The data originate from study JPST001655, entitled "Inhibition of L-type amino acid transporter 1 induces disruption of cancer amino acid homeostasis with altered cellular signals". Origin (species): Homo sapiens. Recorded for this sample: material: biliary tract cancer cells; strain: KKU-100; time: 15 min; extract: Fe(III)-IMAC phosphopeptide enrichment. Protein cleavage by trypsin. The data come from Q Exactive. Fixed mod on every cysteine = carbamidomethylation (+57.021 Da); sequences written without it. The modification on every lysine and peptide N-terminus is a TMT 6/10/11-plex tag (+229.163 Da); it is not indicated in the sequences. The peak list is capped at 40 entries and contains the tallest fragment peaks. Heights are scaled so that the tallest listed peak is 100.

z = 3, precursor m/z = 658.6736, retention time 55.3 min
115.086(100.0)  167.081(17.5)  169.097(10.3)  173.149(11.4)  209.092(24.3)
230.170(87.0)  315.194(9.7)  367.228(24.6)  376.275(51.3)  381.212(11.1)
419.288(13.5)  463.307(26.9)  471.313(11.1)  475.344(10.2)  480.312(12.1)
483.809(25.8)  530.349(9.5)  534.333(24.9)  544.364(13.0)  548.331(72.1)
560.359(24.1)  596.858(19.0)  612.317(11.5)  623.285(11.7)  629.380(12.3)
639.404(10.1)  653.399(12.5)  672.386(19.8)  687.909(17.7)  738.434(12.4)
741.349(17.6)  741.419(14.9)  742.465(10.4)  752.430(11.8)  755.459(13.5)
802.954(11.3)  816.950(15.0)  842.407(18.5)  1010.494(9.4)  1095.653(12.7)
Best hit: MPCSEETPAIS[Dehydrated]PSK (40%)
Annotation: whole tag at 230.170 | y4++ at 315.194 | y1+ at 376.275 | y2+ at 463.307 | y3+ at 560.359 | y4+ at 629.380 | y5+ at 742.465